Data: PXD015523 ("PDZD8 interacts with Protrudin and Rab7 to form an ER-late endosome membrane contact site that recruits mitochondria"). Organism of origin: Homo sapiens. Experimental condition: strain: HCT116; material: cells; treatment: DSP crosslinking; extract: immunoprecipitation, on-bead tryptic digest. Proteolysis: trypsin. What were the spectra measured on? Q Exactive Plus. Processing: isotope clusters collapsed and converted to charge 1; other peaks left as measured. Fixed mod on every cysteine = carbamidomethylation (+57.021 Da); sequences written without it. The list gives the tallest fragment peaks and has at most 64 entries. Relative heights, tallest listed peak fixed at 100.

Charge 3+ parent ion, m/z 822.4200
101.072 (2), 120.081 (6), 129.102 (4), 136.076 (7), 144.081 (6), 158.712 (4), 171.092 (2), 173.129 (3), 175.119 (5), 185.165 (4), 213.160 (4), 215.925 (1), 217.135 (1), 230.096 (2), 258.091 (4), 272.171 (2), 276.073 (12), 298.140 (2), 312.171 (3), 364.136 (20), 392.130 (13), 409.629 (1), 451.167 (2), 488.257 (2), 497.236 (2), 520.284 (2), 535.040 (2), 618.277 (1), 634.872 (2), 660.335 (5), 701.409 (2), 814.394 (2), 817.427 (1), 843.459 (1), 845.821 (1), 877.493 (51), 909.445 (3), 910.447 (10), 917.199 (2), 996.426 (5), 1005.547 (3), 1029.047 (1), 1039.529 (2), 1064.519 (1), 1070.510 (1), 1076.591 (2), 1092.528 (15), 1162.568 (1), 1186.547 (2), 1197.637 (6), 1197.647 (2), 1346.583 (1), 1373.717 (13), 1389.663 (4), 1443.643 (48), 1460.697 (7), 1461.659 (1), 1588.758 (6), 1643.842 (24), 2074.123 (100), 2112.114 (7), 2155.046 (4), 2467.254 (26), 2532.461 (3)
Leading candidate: KPTVKHEGLGNPDCGSMQLQLR
Assignment confidence: 60%
Competing matches: -
Observed mass: 2464.238 Da
Matched peaks: 877.493 -> b8, 1092.528 -> y9, 1373.717 -> b13, 1588.758 -> y14, 175.119 -> y1, 101.072 -> imm(Q), 814.394 -> y15-H2O++